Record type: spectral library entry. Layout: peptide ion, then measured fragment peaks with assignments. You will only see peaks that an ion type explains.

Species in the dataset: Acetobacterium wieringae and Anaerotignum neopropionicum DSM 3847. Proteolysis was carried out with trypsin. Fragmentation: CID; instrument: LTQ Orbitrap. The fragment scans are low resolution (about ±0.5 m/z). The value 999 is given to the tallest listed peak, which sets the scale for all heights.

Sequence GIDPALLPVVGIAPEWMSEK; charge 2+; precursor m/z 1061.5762
549.44	28	b6-H2O
567.33	59	b6
680.33	187	y5 or b7
906.64	52	y7
918.84	102	y17^2
975.52	162	b10
977.44	196	y8
1145.47	98	b12
1147.55	268	y10
1148.43	14	y10 M+1
1216.66	115	b13
1442.59	999	y13
1443.52	259	y13 M+1
1555.85	181	y14
1759.98	28	b17
Reliability: fairly high

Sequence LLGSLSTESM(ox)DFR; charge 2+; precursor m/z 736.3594
322.26	224	y2
353.30	54	b4-H2O
437.40	50	y3
484.18	63	b5
553.29	52	b6-H2O
584.39	83	y4
614.25	98	y11-H2O^2
623.34	124	y11^2
671.26	425	y5
727.46	229	p-H2O^2
782.27	56	y6-H2O
800.38	300	y6
901.41	443	y7
988.43	999	y8
1101.42	224	y9
1150.37	289	b11
1188.48	67	y10
1227.60	40	y11-H2O
1245.45	392	y11
Reliability: high

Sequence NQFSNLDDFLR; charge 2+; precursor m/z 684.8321
225.12	21	b2-H2O
243.17	149	b2
372.18	22	b3-H2O
373.14	34	b3-NH3
390.30	189	b3
435.33	82	y3
460.34	34	b4-NH3
477.18	37	b4
550.49	183	y4
573.22	49	b5-H2O
591.23	26	b5
618.98	86	y10-H2O^2
647.45	37	y5-H2O
665.50	480	y5
675.68	124	p-H2O^2
778.48	149	y6
801.38	23	b7-H2O
819.48	43	b7
892.49	214	y7
934.39	57	b8
979.43	621	y8
1081.41	26	b9
1126.54	999	y9
1176.56	19	b10-H2O
1177.45	105	b10-NH3
Reliability: high